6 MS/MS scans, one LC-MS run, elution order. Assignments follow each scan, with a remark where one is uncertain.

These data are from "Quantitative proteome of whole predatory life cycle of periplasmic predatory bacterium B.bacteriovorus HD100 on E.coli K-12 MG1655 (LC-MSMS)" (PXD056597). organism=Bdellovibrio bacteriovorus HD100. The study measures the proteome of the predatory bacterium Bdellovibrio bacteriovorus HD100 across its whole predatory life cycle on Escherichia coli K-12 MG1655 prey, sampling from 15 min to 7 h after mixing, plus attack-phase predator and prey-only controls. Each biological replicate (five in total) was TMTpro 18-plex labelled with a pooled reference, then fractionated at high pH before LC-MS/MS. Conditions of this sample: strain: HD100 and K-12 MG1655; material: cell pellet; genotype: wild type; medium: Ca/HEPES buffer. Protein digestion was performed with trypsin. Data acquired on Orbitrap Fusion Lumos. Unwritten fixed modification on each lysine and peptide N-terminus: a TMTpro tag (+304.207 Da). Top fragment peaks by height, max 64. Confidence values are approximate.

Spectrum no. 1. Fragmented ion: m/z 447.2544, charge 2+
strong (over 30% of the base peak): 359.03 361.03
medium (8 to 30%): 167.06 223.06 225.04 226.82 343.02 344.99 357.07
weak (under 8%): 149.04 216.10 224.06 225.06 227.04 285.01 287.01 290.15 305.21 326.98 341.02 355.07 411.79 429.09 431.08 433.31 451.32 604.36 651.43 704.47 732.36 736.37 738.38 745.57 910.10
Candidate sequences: unidentified

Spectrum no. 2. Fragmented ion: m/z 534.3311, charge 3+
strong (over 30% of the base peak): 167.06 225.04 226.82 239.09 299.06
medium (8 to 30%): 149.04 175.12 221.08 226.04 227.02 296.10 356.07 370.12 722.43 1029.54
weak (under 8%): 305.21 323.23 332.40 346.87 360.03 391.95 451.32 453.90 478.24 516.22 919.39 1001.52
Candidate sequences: unknown

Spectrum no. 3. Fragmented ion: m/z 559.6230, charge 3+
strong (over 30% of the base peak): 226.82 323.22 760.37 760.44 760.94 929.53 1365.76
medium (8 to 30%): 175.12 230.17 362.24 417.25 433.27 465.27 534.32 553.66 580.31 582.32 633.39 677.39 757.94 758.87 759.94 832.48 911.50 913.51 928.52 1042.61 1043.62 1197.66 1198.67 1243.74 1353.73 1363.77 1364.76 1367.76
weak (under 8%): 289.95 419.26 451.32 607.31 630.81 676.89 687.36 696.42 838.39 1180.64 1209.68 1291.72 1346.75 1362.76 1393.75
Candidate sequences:
#1 NYTREEYLER (fairly high)
Mods: only the fixed ones; Precursor mass error: -1.1 ppm; Bond coverage: 7 of 9; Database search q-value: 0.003; Organism: Bdellovibrio bacteriovorus
Peak assignments: y(1) (175.12) | y(4) (580.31) | y(3) (417.25) | b(2) (582.32) | y(6) (838.39) | b(1) (419.26) | b(7)²⁺ (630.81) | b(8)²⁺ (687.36)

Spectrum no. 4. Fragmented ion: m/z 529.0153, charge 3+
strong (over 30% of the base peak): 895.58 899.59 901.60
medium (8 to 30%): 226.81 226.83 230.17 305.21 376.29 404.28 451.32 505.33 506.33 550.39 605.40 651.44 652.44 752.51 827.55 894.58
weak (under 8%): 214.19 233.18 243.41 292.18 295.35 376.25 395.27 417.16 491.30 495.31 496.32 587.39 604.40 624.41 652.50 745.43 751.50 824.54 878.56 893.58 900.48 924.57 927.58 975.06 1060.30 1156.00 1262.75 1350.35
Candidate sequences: unknown

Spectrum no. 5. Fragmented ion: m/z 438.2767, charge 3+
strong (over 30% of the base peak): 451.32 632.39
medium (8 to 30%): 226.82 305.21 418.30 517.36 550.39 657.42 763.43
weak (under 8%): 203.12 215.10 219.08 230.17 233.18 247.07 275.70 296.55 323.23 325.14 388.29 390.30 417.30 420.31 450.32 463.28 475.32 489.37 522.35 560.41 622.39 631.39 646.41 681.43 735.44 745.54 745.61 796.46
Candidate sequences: no reliable match

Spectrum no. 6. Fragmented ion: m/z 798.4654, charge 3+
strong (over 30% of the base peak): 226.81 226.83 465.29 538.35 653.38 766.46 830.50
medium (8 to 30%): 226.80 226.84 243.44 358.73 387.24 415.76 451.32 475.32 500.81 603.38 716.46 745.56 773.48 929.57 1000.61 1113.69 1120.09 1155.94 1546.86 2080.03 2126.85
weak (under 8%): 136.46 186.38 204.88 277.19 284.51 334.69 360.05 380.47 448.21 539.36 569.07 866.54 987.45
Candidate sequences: unassigned